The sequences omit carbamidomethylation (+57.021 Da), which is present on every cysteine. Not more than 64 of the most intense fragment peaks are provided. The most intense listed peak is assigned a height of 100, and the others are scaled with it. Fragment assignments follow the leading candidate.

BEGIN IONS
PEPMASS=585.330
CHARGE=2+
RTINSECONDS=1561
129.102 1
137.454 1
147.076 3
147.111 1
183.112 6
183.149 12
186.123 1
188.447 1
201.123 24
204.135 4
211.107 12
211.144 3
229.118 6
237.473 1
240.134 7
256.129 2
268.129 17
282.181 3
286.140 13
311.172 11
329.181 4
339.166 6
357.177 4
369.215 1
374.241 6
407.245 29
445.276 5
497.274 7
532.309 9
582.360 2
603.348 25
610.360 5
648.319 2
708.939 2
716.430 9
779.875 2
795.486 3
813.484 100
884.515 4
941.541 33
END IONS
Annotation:
y1+ +K	147.111
y2+ +G	204.135
y4+ +GI	374.241
y5+ +A	445.276
y6+ +S	532.309
y7+ +A	603.348
y8+ +I	716.430
y9+ +P	813.484
y9++	407.245
y10+ +A	884.515
y11+ +G	941.541
b2+ +EV	229.118
b3+ +G	286.140
b4+ +A	357.177
y1-H2O+	129.102
y2-H2O+	186.123
b2-H2O+	211.107
b3-H2O+	268.129
b4-H2O+	339.166
a2+	201.123
a4+	329.181
int(PI-CO)	183.149
int(PI)	211.144
int(API)	282.181
int(PIAS)	369.215
int(PIASAG)	497.274
Matches:
* EVGAPIASAGIGK (firm, 99%)
Molecular formula: C51H88N14O17; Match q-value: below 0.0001; Protein match: Putative NADP-dependent oxidoreductase YfmJ (yfmJ, A0A0D8FYT8); Neutral mass: 1168.645 Da; Residues whose order the peaks leave open: E1-V2, G10-I11

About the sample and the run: The origin of the sample is Ferrimicrobium acidiphilum DSM 19497. Experimental condition: strain: DSM 19497; material: cells. The protein sample was treated with trypsin for digestion. The fragmentation method was HCD, and the measurements were made on Orbitrap Fusion.